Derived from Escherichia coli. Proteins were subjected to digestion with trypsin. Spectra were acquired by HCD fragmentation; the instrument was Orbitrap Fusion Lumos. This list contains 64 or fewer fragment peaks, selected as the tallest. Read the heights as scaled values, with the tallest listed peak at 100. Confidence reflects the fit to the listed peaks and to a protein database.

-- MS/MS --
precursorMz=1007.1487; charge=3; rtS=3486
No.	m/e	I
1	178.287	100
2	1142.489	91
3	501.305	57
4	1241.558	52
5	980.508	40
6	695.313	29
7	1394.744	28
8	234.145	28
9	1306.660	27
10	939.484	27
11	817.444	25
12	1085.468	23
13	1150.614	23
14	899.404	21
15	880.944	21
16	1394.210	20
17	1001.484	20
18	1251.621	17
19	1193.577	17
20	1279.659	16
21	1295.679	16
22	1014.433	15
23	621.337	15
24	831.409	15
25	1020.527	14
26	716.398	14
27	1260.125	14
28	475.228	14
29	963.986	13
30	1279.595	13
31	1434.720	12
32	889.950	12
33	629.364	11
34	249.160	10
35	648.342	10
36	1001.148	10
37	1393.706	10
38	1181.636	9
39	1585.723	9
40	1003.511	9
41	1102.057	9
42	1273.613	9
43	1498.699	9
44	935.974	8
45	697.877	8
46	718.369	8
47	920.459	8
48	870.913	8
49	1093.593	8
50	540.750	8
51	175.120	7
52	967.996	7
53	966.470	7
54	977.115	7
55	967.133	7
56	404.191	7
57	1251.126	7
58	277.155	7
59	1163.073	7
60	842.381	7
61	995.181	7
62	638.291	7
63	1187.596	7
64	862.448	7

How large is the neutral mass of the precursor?
3018.424 Da. Working: subtract the proton mass 1.00728 from the m/z, then multiply by 3.

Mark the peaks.
y1: 175.120
y3: 404.191
y4: 475.228
y5: 638.291
y6: 695.313
y7: 842.381
y8: 899.404
y9: 1014.433
y10: 1085.468
y11: 1142.489
y12: 1241.558
y15: 1498.699
y16: 1585.723
b5: 621.337
b8: 920.459
b9 2+: 540.750
b10: 1193.577
b11: 1306.660
b12: 1434.720
b16 2+: 889.950
b17 2+: 939.484
b18 2+: 967.996
b19 2+: 1003.511
b22 2+: 1163.073
b15-H2O 2+: 831.409
b16-H2O 2+: 880.944
parent-H2O 3+: 1001.148
parent-NH3 3+: 1001.484

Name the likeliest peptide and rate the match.
1. HEIQIGQNC[+57.0215]LIQSGTVVGADGFGYANDR, 99%

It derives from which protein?
UDP-3-O-(3-hydroxymyristoyl)glucosamine N-acyltransferase (lpxD, P65323), residues 162 to 189.

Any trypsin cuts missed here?
No site was missed.